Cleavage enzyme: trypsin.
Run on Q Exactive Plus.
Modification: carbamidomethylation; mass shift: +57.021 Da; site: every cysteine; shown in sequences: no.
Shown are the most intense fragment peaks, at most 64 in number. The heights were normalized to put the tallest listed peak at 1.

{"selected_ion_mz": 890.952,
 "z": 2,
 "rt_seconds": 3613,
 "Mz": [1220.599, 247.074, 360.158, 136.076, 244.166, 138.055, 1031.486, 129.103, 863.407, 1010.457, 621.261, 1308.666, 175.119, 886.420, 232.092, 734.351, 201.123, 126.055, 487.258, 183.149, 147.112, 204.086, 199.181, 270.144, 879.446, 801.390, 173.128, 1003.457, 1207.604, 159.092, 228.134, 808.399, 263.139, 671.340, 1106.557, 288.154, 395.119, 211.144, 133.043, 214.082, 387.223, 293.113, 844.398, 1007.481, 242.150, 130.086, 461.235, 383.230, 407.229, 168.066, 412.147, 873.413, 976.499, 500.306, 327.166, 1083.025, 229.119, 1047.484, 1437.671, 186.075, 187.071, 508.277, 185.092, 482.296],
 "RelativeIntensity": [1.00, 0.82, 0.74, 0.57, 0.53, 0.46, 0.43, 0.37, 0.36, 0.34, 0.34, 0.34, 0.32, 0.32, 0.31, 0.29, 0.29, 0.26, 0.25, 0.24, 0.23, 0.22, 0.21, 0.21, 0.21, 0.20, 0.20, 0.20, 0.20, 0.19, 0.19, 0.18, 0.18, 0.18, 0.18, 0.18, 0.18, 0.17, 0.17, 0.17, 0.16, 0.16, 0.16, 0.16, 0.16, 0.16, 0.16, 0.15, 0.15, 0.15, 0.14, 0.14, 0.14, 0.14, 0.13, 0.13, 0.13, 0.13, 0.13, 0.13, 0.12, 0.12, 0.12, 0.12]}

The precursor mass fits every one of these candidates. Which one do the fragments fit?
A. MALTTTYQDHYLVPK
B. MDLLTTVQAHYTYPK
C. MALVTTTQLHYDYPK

Candidate B: MDLLTTVQAHYTYPK. How many b and y ions does each candidate match? 2 for A, 12 for B and 3 for C.

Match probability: 0.99
What each peak is: 147.112 -> y(1); 244.166 -> y(2); 407.229 -> y(3); 508.277 -> y(4); 671.340 -> y(5); 808.399 -> y(6); 879.446 -> y(7); 1106.557 -> y(9); 1207.604 -> y(10); 1308.666 -> y(11); 247.074 -> b(2); 360.158 -> b(3); 129.103 -> y(1)-H2O; 130.086 -> y(1)-NH3; 136.076 -> immonium Y
Probably co-isolated: SGSLSEPIFELCGADAK (2+), giving 232.092 -> b(3); 461.235 -> y(5); 734.351 -> y(7); 1010.457 -> y(9); 1220.599 -> y(11)